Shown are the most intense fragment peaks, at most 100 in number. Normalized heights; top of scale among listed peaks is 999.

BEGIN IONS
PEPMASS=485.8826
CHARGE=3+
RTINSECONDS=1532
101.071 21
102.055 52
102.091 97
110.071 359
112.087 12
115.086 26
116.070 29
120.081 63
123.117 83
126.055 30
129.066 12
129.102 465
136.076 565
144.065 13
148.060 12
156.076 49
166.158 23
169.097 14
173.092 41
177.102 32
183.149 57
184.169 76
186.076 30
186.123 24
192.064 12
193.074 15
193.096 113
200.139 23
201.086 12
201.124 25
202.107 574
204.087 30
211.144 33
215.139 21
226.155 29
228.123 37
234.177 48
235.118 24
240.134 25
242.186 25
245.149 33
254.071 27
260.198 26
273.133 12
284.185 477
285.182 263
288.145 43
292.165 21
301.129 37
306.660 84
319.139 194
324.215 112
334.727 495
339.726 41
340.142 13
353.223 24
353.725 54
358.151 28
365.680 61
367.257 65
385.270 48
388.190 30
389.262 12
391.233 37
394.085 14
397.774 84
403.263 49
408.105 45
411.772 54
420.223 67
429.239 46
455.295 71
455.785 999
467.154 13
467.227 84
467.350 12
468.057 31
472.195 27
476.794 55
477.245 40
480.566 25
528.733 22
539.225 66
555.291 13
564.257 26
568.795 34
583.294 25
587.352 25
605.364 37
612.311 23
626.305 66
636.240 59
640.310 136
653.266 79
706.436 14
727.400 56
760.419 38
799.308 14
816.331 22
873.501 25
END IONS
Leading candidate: GYKAGYYNGYHY
Assignment confidence: very strong
Modifications: none
Chemical formula: C70H86N16O19
Error: +0.3 ppm
Matched intensity: 23%
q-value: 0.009
Protein: Prisilkin-39-like (LOC103518540, A0A1S3DIT0)
Location: 156-167
Protein's organism: Diaphorina citri
Precursor neutral mass: 1454.626 Da
What each peak is: {"H immonium": 110.071, "Y immonium": 136.076, "a2": 193.096, "y2-H2O": 301.129, "y2": 319.139, "int GYH": 358.151, "b4": 420.223, "int NGYH": 472.195, "b5": 477.245, "y4": 539.225, "a6": 612.311, "y5-NH3": 636.240, "b6": 640.310, "y5": 653.266, "y6-NH3": 799.308, "y6": 816.331}

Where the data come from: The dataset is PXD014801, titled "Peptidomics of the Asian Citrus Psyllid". The specimen is from Diaphorina citri. Data were acquired on peptides that had not been treated with a protease. Data acquired on Orbitrap Fusion Lumos.